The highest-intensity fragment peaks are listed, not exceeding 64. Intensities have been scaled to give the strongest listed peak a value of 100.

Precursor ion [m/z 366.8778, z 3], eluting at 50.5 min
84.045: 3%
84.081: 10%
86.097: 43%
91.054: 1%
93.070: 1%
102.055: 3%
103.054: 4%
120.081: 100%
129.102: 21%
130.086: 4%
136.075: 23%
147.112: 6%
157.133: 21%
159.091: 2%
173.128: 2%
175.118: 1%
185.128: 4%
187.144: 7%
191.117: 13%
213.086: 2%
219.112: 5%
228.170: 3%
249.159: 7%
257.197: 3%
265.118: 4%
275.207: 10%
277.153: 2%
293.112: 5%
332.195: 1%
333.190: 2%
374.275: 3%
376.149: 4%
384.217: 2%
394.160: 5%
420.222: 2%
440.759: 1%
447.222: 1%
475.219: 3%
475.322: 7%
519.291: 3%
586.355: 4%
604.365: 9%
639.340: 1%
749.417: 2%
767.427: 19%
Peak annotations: imm E-H2O = 84.045, imm K-NH3 = 84.081, imm L/I = 86.097, imm E = 102.055, imm F = 120.081, y1-H2O = 129.102, y1-NH3 = 130.086, imm Y = 136.075, y1 = 147.112, AI-CO internal = 157.133, AI internal = 185.128, a2 = 191.117, b2 = 219.112, VK internal = 228.170, IY-CO internal = 249.159, y2-H2O = 257.197, YE-CO internal = 265.118, y2 = 275.207, IY internal = 277.153, YE internal = 293.112, b3 = 332.195, y3 = 374.275, YET-H2O internal = 376.149, y6²⁺ = 384.217, YET internal = 394.160, y7²⁺ = 440.759, y4 = 475.322, y5-H2O = 586.355, y5 = 604.365, y6-H2O = 749.417, y6 = 767.427
Match: FAIYETVKK 99%
Mods: none
Chemical formula: C53H83N11O14
Error: -0.5 ppm
Intensity explained: 91%
Bonds covered: 7 of 8
Protein match: Protein HID1,Mitochondrial dicarboxylate carrier,Mitochondrial dicarboxylate transporter (MEDL_43904, A0A8S3TBQ1)
Location: 81-89
Stretches of unproven order: F1-A2

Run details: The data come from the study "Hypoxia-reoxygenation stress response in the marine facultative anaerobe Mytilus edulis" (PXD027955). Source species: Mytilus edulis. Recorded for this sample: material: digestive gland mitochondria; extract: phosphoprotein enrichment; treatment: hypoxia-reoxygenation (10 min anoxia, 15 min reoxygenation). For digestion, trypsin was used. Which instrument? Q Exactive.